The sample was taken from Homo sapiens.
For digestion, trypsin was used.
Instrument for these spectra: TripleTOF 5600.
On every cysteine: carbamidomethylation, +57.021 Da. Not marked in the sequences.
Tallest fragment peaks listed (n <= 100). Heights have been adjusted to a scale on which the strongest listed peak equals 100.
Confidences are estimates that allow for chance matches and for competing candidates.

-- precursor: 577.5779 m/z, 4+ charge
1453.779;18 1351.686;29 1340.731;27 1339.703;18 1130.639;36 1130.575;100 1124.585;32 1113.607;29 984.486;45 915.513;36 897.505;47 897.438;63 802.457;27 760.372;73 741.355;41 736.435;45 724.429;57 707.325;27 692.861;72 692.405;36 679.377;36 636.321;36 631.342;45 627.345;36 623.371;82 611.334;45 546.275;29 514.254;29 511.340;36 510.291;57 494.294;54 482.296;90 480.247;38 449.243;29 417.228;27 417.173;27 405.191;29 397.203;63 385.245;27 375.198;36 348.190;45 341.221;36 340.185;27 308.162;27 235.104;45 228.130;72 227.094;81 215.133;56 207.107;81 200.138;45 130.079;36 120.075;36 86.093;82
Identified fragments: y4 494.294, y8 915.513, y10 1130.575, y12²⁺ 679.377, b6 611.334, b7 724.429, y8-H2O 897.505, y8-H2O²⁺ 449.243, y12-H2O 1339.703, y13-NH3 1453.779
Peptide call: LTPELGLILNLNTNGLHSFLK, 0.90
Modified residues: none
Formula: C106H175N27O30
Monoisotopic mass: 2306.2998 Da
Bond coverage: 6 of 20
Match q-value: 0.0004
Source protein: Protein mono-ADP-ribosyltransferase PARP4 (PARP4, Q9UKK3)